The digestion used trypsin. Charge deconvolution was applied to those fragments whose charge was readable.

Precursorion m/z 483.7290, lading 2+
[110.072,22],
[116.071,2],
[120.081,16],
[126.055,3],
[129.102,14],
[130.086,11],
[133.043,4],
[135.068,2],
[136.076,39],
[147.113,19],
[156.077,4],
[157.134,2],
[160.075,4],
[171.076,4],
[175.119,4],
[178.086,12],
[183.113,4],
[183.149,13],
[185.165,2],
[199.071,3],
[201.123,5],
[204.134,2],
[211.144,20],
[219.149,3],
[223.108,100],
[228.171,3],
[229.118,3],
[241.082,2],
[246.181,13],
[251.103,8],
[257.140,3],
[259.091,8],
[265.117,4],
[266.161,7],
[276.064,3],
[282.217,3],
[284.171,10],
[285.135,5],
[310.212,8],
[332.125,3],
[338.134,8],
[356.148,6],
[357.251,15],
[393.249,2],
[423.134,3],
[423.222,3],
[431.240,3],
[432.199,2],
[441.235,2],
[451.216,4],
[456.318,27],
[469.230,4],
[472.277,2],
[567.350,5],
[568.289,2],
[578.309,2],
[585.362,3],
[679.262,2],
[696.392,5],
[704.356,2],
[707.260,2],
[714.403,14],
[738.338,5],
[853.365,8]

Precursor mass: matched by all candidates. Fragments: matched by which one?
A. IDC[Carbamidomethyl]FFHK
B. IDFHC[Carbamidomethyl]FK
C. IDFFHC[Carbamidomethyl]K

A, IDC[Carbamidomethyl]FFHK.

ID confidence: confident, 99%
What each peak is: 110.072 imm H, 120.081 imm F, 129.102 y1-H2O, 130.086 y1-NH3, 133.043 imm C(cam), 147.113 y1, 201.123 a2, 229.118 b2, 266.161 y2-H2O, 284.171 y2, 431.240 y3, 578.309 y4, 738.338 y5, 853.365 y6